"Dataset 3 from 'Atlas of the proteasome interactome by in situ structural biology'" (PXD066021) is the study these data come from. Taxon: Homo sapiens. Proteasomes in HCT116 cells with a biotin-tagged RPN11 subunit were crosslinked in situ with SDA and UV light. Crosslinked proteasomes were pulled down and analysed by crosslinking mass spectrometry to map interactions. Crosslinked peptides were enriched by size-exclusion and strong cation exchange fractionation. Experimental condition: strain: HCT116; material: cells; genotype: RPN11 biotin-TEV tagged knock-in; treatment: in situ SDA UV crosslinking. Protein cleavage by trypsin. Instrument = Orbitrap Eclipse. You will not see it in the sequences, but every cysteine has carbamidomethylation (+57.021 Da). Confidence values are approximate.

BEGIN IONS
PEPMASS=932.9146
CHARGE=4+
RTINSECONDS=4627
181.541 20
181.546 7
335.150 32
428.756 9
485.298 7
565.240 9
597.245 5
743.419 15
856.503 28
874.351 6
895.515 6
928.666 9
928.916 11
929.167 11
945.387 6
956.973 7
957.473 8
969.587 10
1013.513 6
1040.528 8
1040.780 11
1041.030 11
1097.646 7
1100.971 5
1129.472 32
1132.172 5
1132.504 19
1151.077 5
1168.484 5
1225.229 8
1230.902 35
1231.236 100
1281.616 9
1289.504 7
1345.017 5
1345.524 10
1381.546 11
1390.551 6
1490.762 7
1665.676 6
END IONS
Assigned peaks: 1129.472 [y9+]; 335.150 [y2+]; 856.503 [b8+]; 1132.504 [b30+++ 13C]; 743.419 [b7+]; 929.167 [parent-NH3++++ 13C2]; 928.916 [parent-NH3++++ 13C]; 1345.524 [y22++ 13C]; 969.587 [b9+]; 565.240 [y9++]; 428.756 [b8++]; 928.666 [parent-NH3++++]; 485.298 [b9++]; 1289.504 [y10+]; 1097.646 [b11+]; 1390.551 [y11+]; 874.351 [y6+]; 945.387 [y7+]; 1665.676 [y13+]; 1132.172 [b30+++]; 597.245 [y4+]; 1100.971 [y18++]; 1345.017 [y22++]
Proposed peptides:
#1 RPYGVGLLIAGYDDMGPHIFQTCPSANYFDCR with a calcium ion in place of two protons (+37.947 Da); the site is not settled (prob. 40%)
Neutral mass: 3727.629 Da